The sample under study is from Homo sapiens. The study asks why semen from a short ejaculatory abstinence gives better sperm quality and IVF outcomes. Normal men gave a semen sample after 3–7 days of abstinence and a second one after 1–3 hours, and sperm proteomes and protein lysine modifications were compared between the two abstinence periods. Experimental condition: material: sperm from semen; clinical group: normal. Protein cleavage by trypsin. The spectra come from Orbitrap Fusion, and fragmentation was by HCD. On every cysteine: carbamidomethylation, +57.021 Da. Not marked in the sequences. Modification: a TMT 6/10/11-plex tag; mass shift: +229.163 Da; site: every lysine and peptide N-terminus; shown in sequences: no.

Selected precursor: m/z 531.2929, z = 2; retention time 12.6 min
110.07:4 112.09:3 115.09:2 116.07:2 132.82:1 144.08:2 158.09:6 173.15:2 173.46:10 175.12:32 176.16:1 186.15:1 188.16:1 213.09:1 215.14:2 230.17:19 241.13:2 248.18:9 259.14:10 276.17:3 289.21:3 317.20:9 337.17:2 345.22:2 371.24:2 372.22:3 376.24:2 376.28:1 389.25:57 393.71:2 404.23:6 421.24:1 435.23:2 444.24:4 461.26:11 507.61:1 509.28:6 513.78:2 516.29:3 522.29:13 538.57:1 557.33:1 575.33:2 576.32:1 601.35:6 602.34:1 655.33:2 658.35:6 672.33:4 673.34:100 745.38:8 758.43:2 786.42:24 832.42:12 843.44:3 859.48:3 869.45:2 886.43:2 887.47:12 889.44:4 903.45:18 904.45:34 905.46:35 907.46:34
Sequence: SSGPDLTR, confident, 99%
Mods: only the fixed ones; Elemental formula: C41[13C]4H77N12[15N]O16; Error: -0.3 ppm; Explained intensity: 60%; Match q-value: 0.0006; From protein: Cilia- and flagella-associated protein 77 (CFAP77, Q6ZQR2)
Peaks accounted for: 673.34 -> b5 | 389.25 -> y3 | 175.12 -> y1 | 786.42 -> b6 | 230.17 -> intact tag | 522.29 -> parent-H2O²⁺ | 887.47 -> b7 | 461.26 -> b3 | 259.14 -> y2-NH3 | 317.20 -> b1 | 745.38 -> y7 | 158.09 -> y1-NH3 | 404.23 -> b2 | 658.35 -> y6 | 859.48 -> a7 | 372.22 -> y3-NH3 | 289.21 -> a1 | 112.09 -> immonium R-NH3 | 276.17 -> y2 | 371.24 -> y3-H2O | 869.45 -> b7-H2O | 655.33 -> b5-H2O | 215.14 -> int LT | 758.43 -> a6 | 376.24 -> a2 | 213.09 -> int PD